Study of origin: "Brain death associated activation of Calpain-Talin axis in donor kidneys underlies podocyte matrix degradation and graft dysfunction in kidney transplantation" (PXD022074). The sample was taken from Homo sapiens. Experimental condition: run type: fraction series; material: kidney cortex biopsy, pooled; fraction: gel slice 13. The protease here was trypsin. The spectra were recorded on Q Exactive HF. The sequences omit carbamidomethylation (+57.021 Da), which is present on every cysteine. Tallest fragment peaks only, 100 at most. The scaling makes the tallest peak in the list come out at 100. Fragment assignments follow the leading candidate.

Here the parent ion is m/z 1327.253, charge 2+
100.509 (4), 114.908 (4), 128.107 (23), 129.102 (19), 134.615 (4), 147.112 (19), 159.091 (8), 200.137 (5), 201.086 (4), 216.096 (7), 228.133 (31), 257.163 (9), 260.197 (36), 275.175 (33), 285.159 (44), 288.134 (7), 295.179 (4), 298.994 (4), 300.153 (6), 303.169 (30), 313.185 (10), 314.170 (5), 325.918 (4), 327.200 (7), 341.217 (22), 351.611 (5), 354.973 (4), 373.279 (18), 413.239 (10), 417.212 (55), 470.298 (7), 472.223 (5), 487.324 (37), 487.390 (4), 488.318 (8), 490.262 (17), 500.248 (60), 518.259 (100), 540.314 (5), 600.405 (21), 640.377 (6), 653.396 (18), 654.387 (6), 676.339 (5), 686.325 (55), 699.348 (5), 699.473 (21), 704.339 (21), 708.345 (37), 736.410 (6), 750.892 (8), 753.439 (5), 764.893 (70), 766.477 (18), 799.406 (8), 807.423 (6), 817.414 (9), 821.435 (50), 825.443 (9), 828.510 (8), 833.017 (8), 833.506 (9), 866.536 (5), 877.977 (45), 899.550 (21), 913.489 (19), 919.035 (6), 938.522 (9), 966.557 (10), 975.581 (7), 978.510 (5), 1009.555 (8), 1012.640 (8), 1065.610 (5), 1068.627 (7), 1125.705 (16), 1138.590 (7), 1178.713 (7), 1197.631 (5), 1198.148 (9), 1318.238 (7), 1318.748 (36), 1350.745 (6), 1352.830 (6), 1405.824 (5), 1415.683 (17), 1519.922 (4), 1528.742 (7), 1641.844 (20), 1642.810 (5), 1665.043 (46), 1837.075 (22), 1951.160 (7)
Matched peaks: {"128.107": "a1", "129.102": "y1-H2O", "147.112": "y1", "159.091": "immonium W", "200.137": "internal NL-CO", "201.086": "internal AE", "216.096": "internal NT", "228.133": "internal NL", "260.197": "y2", "275.175": "a2", "285.159": "b2-H2O", "288.134": "internal TW", "300.153": "internal AEV", "303.169": "b2", "313.185": "internal PSK", "314.170": "internal LAE", "327.200": "internal VIN", "341.217": "internal NLL", "373.279": "y3", "413.239": "internal LAEV", "417.212": "b3", "470.298": "y4-NH3", "487.324": "y4", "490.262": "a4", "500.248": "b4-H2O", "518.259": "b4", "540.314": "internal PSKNL", "600.405": "y5", "653.396": "internal PSKNLL", "676.339": "a5", "686.325": "b5-H2O", "699.348": "b12-H2O++", "699.473": "y6", "704.339": "b5", "708.345": "b12++", "764.893": "b13++", "799.406": "b6-H2O", "817.414": "b6", "821.435": "b14++", "828.510": "y7", "833.017": "y15++", "877.977": "b15++", "899.550": "y8", "913.489": "b16++", "919.035": "y17++", "975.581": "y18++", "1012.640": "y9", "1068.627": "y19++", "1125.705": "y10", "1318.238": "parent-H2O++", "1318.748": "parent-NH3++", "1352.830": "y12", "1415.683": "b12", "1641.844": "b14", "1665.043": "y15", "1837.075": "y17"}
Rank 1: (+42.01)-IFNTWLGDPSKNLLLAEVINIIK - 0.90
Mods: acetylation on the N-terminus; Monoisotopic mass: 2652.4891 Da; Share of listed intensity explained: 84%; From protein: 4-aminobutyrate aminotransferase, mitochondrial (ABAT, P80404); Position in protein: 378-400; Residues whose order the peaks leave open: I1-F2, G7-D8, P9-K11